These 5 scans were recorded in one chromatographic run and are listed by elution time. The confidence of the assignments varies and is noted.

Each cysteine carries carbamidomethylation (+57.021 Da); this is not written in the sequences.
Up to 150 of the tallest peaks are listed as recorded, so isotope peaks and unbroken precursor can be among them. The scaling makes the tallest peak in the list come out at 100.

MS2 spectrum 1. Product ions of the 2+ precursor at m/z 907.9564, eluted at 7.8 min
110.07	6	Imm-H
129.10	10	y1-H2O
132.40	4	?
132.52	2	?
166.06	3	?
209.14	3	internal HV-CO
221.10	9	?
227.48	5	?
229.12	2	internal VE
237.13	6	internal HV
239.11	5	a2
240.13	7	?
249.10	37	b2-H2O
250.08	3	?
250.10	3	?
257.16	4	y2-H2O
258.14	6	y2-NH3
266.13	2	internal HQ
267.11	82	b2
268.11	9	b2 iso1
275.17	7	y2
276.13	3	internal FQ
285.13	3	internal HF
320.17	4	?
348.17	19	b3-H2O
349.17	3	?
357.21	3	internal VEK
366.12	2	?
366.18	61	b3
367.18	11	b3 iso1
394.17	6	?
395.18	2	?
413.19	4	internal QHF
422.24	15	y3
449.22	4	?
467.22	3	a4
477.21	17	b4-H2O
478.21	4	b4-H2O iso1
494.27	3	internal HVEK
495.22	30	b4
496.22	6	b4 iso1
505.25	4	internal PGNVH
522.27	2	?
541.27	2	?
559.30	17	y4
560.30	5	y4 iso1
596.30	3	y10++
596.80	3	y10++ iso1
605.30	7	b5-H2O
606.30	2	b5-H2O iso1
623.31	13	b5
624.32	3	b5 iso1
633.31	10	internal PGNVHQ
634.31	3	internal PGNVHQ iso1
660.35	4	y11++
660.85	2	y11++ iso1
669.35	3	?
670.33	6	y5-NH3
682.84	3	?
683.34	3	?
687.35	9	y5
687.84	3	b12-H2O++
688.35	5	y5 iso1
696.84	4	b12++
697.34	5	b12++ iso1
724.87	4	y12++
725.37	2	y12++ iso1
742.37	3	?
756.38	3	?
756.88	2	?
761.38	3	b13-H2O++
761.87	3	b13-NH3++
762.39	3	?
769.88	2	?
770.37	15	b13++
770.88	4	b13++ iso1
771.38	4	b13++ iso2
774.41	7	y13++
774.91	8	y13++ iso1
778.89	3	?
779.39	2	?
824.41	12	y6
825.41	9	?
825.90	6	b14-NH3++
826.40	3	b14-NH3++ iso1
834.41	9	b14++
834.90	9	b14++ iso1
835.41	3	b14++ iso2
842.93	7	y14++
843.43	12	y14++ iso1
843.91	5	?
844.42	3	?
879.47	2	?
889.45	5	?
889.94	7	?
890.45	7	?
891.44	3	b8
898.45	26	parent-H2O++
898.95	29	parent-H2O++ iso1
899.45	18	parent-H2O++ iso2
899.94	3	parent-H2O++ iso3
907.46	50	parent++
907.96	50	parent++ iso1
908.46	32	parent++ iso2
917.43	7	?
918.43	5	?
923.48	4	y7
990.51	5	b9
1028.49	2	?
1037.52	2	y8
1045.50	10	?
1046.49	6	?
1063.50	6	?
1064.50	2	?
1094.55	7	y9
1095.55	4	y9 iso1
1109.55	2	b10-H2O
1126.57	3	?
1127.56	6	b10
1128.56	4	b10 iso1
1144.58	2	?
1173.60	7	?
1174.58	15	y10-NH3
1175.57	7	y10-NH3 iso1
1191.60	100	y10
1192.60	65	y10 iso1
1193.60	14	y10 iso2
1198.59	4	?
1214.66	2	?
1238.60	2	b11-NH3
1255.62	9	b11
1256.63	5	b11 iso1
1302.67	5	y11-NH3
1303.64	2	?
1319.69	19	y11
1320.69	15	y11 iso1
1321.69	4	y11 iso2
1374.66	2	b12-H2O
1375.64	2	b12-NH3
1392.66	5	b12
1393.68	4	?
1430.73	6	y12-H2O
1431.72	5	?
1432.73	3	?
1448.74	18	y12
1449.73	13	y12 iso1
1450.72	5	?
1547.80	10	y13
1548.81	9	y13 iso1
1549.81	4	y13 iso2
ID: EHVEKPGNVHQHFQK picked at isotope +1
Confidence: 0.99

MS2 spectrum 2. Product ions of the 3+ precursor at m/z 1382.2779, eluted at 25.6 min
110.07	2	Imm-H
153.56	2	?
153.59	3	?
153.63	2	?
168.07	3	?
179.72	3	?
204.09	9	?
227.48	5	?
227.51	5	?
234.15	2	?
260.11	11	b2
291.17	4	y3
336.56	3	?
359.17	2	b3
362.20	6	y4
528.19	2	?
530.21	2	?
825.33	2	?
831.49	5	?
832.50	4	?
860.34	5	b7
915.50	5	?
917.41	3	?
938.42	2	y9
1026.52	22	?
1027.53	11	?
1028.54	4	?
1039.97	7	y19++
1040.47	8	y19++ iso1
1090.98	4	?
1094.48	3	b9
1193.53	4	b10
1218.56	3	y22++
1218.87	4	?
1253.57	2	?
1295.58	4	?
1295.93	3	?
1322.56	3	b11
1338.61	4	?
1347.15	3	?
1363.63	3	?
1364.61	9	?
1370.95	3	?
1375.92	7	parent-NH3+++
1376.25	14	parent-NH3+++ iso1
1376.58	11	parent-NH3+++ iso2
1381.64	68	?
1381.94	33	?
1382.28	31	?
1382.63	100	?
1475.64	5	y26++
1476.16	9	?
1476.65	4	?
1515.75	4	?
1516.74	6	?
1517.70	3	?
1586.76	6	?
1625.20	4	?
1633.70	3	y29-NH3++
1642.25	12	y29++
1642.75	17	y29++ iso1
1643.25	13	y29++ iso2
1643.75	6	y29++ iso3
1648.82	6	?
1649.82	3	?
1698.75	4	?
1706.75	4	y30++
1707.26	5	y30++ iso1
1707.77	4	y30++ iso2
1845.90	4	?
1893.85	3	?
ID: MQVDQEEPHVEEQQQQTPAENRVESEEMETSQAGSK picked at isotope +2
Confidence: 0.90

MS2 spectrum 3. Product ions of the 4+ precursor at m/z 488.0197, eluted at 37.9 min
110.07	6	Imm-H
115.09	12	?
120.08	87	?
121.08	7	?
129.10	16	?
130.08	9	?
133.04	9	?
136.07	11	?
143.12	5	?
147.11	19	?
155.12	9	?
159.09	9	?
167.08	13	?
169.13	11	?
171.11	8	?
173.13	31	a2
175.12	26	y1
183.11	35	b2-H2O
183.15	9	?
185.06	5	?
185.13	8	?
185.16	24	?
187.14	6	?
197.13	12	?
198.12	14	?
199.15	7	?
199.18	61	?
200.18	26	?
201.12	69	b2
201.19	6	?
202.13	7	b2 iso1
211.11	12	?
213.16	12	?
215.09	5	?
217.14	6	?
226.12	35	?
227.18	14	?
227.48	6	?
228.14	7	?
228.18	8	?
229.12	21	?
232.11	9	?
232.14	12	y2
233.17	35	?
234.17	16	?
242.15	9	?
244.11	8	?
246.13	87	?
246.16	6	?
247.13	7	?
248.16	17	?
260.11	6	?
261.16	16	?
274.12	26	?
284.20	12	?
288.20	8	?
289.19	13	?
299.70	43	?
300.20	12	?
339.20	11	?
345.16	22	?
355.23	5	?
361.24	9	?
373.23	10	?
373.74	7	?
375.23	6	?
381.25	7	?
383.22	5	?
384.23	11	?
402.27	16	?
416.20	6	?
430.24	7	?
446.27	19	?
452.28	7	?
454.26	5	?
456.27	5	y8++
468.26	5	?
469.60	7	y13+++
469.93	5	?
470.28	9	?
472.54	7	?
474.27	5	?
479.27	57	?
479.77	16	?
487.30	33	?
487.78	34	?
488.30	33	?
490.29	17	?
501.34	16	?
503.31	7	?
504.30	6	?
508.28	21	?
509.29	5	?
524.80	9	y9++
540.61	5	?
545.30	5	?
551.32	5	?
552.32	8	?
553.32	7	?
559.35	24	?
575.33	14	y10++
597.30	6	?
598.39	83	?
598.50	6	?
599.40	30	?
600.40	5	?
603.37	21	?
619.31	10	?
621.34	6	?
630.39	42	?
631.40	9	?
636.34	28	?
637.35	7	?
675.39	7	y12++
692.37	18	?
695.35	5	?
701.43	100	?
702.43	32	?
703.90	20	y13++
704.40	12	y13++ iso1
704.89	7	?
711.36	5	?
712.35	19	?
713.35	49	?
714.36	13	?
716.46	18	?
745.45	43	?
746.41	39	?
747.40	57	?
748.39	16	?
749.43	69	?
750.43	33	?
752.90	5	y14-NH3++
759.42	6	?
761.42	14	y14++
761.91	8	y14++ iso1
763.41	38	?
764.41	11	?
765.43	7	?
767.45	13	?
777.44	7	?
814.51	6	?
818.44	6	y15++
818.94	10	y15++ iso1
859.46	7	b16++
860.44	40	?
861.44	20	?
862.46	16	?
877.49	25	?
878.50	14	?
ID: LSLNN(deam)GSITHLVVRPDGR
Confidence: 0.85

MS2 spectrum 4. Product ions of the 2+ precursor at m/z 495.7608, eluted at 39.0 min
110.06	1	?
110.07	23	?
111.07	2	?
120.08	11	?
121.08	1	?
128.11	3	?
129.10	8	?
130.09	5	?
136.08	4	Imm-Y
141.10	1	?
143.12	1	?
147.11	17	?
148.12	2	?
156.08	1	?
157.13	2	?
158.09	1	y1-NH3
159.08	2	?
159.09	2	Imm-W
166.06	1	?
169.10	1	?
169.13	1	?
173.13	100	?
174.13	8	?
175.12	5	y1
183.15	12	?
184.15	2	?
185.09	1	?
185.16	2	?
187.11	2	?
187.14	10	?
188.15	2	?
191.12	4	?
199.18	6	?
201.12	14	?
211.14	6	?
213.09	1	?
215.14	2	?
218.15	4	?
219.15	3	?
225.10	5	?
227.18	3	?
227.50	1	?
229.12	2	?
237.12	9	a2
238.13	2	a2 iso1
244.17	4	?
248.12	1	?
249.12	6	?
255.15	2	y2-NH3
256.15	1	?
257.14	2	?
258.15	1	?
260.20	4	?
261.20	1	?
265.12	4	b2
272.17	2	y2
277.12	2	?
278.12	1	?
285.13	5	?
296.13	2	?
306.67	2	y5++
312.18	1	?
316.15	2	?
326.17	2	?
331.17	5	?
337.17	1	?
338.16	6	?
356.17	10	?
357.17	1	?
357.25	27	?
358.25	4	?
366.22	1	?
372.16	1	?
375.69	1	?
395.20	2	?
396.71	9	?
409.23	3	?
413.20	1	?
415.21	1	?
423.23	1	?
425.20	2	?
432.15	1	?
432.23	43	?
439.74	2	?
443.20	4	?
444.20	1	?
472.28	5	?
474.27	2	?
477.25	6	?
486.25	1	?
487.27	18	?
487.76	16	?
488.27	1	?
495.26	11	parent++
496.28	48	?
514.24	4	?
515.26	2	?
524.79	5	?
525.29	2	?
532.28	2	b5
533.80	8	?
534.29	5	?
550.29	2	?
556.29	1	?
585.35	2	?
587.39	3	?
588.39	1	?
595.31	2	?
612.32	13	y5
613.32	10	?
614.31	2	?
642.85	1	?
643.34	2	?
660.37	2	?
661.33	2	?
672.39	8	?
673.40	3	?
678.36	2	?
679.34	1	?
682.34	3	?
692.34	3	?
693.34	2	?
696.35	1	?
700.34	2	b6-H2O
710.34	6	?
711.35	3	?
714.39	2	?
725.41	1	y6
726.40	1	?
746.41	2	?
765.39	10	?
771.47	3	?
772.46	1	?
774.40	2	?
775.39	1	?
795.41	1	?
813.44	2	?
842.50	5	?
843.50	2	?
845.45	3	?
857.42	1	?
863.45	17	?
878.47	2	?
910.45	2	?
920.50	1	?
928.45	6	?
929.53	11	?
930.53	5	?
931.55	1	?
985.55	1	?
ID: TYIPGWPR picked at isotope +1
Confidence: 0.80

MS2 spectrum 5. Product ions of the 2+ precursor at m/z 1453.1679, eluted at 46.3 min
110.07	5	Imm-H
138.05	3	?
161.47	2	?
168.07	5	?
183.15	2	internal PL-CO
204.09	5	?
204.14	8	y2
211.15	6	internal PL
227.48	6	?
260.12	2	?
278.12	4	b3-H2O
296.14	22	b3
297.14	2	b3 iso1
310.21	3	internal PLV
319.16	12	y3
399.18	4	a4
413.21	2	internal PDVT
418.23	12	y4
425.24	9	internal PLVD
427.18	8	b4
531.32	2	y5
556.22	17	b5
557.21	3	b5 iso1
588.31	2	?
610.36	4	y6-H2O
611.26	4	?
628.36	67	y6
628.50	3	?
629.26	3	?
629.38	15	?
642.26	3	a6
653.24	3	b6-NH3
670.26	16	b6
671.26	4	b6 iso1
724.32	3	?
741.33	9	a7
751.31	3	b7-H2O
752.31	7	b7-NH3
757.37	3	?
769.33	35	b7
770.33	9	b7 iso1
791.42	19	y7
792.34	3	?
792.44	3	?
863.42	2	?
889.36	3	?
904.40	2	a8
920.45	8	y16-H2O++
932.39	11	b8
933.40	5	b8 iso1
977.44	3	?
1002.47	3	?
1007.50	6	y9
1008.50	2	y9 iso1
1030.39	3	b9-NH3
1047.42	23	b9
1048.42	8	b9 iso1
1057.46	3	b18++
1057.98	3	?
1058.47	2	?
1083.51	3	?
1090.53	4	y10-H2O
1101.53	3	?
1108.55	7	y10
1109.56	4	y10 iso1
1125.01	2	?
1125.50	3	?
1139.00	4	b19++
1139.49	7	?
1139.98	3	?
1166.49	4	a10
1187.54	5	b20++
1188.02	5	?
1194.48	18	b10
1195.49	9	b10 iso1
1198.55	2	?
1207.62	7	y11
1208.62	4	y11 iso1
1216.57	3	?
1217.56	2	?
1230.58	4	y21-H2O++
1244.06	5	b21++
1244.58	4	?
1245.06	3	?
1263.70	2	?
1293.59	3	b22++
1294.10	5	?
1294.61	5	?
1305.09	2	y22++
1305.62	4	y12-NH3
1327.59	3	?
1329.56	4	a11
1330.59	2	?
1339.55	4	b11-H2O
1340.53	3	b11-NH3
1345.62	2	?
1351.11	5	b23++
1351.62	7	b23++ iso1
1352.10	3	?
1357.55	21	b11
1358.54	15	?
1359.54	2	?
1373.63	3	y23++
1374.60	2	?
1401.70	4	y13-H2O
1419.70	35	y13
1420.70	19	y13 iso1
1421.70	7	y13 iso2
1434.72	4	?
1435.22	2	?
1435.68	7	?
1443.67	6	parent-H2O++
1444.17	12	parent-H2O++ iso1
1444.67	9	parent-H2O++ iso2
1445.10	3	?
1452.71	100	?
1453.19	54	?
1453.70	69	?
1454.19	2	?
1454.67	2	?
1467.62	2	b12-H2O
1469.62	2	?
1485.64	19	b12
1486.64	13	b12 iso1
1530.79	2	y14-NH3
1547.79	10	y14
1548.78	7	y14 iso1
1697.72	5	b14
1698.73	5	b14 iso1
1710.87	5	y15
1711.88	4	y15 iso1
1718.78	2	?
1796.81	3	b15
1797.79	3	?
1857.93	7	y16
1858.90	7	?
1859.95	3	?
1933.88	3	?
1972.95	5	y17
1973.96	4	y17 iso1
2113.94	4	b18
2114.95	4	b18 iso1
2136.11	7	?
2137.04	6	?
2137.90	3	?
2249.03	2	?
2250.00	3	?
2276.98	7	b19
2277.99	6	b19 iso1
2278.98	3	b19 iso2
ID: GTHMENVYDFYKPDVTSEYPLVDGK picked at isotope +1
Confidence: 0.99

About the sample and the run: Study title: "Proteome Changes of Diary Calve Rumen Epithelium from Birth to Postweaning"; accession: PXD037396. Organism(s): Bos taurus. Peptides were produced with trypsin as the protease. Acquisition: HCD on Q Exactive HF.